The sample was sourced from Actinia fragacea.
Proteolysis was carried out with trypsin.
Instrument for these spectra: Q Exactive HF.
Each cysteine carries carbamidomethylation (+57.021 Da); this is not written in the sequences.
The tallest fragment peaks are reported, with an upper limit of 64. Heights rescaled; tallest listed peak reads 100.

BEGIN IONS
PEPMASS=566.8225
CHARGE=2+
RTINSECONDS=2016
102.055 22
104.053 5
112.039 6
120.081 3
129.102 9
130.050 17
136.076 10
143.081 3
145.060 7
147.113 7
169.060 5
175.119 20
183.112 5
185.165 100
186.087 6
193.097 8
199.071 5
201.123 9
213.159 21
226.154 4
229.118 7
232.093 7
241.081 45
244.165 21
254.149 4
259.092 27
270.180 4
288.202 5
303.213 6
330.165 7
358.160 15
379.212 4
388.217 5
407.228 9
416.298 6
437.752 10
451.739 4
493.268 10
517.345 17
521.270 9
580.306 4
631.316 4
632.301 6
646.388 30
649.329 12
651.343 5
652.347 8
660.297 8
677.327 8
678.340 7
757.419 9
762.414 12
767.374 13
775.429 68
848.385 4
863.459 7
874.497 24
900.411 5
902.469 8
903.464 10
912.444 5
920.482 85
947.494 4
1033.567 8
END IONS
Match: VIGTLQNYPK - 99%
Mods: none | Elemental formula: C52H85N13O15 | Monoisotopic mass: 1131.6288 Da | Precursor error: +1.4 ppm | Share of listed intensity explained: 40% | Bond coverage: 9 of 9 | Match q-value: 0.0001 | Neutral mass: 1131.630 Da | Order taken from the database: none
Peak labels: y1 147.113; y2 244.165; y3 407.228; y4 521.270; y5 649.329; y6 762.414; y7 863.459; y8 920.482; y9 1033.567; b2 213.159; b3 270.180; y1-H2O 129.102; y2-H2O 226.154; y5-NH3 632.301; y8-H2O 902.469; y8-H2O++ 451.739; a2 185.165; Y immonium 136.076